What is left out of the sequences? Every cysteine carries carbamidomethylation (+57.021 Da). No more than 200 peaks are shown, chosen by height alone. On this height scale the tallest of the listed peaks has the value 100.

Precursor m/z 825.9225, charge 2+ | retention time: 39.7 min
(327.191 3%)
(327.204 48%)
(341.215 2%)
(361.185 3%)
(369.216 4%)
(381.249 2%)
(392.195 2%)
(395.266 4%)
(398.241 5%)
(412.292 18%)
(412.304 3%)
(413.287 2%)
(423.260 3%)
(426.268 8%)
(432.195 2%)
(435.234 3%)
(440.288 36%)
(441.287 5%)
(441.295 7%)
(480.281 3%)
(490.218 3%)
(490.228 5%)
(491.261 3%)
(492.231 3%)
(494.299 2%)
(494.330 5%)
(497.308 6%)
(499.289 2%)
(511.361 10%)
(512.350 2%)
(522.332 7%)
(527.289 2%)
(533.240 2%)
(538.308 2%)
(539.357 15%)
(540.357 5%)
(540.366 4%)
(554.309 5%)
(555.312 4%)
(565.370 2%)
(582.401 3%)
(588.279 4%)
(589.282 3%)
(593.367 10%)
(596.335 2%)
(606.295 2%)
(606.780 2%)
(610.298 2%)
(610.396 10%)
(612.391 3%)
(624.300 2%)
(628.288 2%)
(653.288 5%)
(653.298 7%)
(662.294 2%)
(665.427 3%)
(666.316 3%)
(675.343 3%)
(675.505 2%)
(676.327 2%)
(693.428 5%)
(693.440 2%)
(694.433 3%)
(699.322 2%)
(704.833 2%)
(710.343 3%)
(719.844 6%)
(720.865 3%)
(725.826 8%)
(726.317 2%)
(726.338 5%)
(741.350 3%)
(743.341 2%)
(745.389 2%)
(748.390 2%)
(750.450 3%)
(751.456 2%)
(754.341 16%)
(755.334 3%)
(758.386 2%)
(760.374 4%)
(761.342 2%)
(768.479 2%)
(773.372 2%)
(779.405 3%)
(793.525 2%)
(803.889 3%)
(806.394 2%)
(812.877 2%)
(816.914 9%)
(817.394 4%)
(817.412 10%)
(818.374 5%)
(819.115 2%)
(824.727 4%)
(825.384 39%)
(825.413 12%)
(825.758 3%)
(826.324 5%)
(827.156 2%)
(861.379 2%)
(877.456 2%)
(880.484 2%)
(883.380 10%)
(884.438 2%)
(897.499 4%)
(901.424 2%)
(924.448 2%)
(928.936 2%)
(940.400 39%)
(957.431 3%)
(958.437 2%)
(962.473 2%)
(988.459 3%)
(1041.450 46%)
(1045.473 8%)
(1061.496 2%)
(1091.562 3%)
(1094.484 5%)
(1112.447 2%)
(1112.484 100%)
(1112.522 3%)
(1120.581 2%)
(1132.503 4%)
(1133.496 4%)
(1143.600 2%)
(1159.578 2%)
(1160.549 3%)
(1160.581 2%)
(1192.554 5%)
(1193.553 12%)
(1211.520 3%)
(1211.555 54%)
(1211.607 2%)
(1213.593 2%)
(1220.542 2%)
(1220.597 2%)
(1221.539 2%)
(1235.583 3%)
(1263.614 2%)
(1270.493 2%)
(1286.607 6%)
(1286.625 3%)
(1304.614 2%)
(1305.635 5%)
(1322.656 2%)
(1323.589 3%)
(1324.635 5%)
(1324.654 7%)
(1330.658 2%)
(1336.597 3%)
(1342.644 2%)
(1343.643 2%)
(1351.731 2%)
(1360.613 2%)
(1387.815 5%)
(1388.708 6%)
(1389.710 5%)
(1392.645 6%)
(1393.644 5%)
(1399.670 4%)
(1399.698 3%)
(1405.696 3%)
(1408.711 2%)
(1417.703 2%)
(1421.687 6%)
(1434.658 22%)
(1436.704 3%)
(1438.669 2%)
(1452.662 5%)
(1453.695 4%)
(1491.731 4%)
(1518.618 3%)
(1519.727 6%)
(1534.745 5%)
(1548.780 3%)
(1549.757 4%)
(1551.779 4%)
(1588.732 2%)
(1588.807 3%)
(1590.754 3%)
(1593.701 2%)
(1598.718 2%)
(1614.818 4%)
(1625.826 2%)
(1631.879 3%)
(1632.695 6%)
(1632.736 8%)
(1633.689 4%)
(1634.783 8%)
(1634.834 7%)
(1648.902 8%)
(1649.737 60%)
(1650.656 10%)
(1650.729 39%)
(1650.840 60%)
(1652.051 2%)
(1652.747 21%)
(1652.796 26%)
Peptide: VLNIVATGETYEDAR - 0.99
Chemical formula: C71H115N19O26
Cleavages seen: 13 of 14
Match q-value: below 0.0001
Measured neutral mass: 1649.830 Da
Order not shown by the fragments: A14-R15
Assignments: 327.20 b3, 361.19 y3, 398.24 internal-NIVA, 412.29 a4, 423.26 b4-17, 440.29 b4, 441.29 b4 isotope, 441.30 b4 isotope, 490.23 y4, 511.36 a5, 522.33 b5-17, 539.36 b5, 540.36 b5 isotope, 582.40 a6, 593.37 b6-17, 610.40 b6, 653.29 y5, 693.43 b7-18, 694.43 b7-18 isotope, 719.84 y13^2+, 750.45 b8-18, 751.46 b8-18 isotope, 754.34 y6, 816.91 prec-18^2+, 817.41 prec-17^2+, 880.48 b9-17, 883.38 y7, 897.50 b9, 940.40 y8, 1041.45 y9, 1094.48 y10-18, 1112.48 y10, 1143.60 b11-18, 1193.55 y11-18, 1211.56 y11, 1324.64 y12, 1405.70 b13, 1438.67 y13, 1534.75 y14-17, 1551.78 y14, 1650.84 prec

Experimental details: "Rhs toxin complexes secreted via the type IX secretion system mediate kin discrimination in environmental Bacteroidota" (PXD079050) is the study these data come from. Sample source (organism): Chryseobacterium nematophagum. Recorded for this sample: material: culture supernatant (secreted proteins); time: overnight culture; extract: TCA precipitation. Protein cleavage by trypsin. The instrument used was timsTOF HT.